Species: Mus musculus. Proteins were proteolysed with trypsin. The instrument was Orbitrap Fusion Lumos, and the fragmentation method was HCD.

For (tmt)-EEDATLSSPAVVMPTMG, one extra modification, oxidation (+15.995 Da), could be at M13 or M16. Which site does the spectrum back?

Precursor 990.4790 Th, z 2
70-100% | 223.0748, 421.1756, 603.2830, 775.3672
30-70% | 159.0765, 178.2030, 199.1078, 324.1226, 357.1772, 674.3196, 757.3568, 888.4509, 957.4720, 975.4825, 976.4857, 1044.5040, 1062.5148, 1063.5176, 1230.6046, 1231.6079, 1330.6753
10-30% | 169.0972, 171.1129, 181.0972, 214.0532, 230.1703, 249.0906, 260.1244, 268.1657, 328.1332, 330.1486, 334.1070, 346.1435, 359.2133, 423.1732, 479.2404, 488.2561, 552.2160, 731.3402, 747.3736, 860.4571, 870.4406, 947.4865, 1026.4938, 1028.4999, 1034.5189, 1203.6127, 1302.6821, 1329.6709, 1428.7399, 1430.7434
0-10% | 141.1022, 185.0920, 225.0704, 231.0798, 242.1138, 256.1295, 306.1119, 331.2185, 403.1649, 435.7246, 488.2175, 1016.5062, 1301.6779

Modification site M16, peptide (tmt)-EEDATLSSPAVVMPTM(ox)G. The signal assigned to y2+ at 223.0748, y3+ at 324.1226 and y4+ at 421.1756 is compatible with M16 and not with M13.

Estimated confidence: 0.99
Explained peaks:
m/z 141.1022: internal PA-CO
m/z 159.0765: y2-CH4SO+
m/z 169.0972: internal PA
m/z 171.1129: internal AV
m/z 181.0972: internal PT-H2O
m/z 185.0920: internal SP
m/z 199.1078: internal PT
m/z 223.0748: y2+
m/z 230.1703: whole tag
m/z 231.0798: internal TM(ox)-H2O
m/z 249.0906: internal TM(ox)
m/z 256.1295: internal SPA
m/z 260.1244: y3-CH4SO+
m/z 268.1657: internal PAV
m/z 306.1119: y3-H2O+
m/z 324.1226: y3+
m/z 328.1332: internal PTM(ox)-H2O
m/z 330.1486: internal MPT
m/z 331.2185: a1+
m/z 346.1435: internal PTM(ox)
m/z 357.1772: y4-CH4SO+
m/z 359.2133: b1+
m/z 403.1649: y4-H2O+
m/z 421.1756: y4+
m/z 488.2175: y5-CH4SO+
m/z 488.2561: b2+
m/z 552.2160: y5+
m/z 603.2830: b3+
m/z 674.3196: b4+
m/z 747.3736: a5+
m/z 757.3568: b5-H2O+
m/z 775.3672: b5+
m/z 860.4571: a6+
m/z 870.4406: b6-H2O+
m/z 888.4509: b6+
m/z 947.4865: a7+
m/z 957.4720: b7-H2O+
m/z 975.4825: b7+
m/z 976.4857: b7+ isotope
m/z 1034.5189: a8+
m/z 1044.5040: b8-H2O+
m/z 1062.5148: b8+
m/z 1063.5176: b8+ isotope
m/z 1230.6046: b10+
m/z 1231.6079: b10+ isotope
m/z 1301.6779: a11+
m/z 1302.6821: a11+ isotope
m/z 1329.6709: b11+
m/z 1428.7399: b12+